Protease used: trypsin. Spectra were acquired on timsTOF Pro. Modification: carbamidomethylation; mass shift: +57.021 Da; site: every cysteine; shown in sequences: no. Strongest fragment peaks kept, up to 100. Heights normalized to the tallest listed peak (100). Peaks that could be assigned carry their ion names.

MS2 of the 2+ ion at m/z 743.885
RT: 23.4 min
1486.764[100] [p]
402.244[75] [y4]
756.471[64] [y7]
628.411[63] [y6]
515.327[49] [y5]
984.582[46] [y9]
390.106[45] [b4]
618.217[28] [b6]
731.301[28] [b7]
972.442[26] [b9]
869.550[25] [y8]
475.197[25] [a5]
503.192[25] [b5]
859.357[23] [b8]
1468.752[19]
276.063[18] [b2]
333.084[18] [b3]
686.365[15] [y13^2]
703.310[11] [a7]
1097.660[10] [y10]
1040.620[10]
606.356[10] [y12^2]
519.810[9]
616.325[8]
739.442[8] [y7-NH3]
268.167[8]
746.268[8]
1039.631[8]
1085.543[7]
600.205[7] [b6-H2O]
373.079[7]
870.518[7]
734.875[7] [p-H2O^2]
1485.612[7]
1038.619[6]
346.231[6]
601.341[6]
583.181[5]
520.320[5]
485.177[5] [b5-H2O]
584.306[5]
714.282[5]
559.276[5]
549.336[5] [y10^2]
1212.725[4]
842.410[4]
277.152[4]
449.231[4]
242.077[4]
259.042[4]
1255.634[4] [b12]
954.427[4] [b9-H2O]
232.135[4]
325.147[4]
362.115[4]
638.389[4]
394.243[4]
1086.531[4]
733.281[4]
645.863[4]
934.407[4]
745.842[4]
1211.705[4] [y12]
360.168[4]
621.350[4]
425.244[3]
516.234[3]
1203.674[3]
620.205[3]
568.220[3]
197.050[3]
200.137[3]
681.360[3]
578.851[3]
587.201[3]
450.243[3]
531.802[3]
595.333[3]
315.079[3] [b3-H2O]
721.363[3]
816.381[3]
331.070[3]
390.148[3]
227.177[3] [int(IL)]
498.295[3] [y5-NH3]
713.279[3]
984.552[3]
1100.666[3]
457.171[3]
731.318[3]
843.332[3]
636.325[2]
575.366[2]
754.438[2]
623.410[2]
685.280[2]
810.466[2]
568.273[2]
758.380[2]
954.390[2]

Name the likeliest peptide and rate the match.
DCGGIDLQILGIGR, probability 0.99

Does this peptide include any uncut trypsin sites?
No.

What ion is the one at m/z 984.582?
The ion y9 accounts for m/z 984.582: the last 9 residues (DLQILGIGR), charge 1+.